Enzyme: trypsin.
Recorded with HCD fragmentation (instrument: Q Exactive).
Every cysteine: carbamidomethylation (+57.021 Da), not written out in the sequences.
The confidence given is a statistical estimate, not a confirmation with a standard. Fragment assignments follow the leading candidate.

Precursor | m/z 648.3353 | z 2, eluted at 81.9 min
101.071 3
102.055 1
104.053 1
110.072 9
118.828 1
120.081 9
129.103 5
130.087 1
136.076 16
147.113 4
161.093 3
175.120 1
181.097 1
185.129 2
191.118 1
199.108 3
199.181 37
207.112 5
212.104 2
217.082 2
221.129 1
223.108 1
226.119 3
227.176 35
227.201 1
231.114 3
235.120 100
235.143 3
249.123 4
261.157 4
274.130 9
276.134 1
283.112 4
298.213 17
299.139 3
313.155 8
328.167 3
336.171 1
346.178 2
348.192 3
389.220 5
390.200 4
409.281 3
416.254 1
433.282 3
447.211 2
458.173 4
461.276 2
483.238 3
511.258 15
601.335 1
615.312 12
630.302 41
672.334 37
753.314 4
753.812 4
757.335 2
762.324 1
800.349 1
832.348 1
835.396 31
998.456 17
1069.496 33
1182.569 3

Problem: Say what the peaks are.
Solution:
m/z 147.113: y1 +K
m/z 261.157: y3 +GG
m/z 390.200: y4 +E
m/z 615.312: y6 +PQ
m/z 672.334: y7 +G
m/z 835.396: y8 +Y
m/z 998.456: y9 +Y
m/z 1069.496: y10 +A
m/z 1182.569: y11 +L
m/z 227.176: b2 +LL
m/z 298.213: b3 +A
m/z 461.276: b4 +Y
m/z 129.103: y1-H2O
m/z 130.087: y1-NH3
m/z 199.181: a2
m/z 433.282: a4
m/z 185.129: int LA
m/z 226.119: int PQ
m/z 348.192: int LAY
m/z 511.258: int LAYY
m/z 101.071: immonium Q
m/z 102.055: immonium E
m/z 136.076: immonium Y

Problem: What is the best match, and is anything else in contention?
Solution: LLAYYGPQEGGK [near certain, 99%]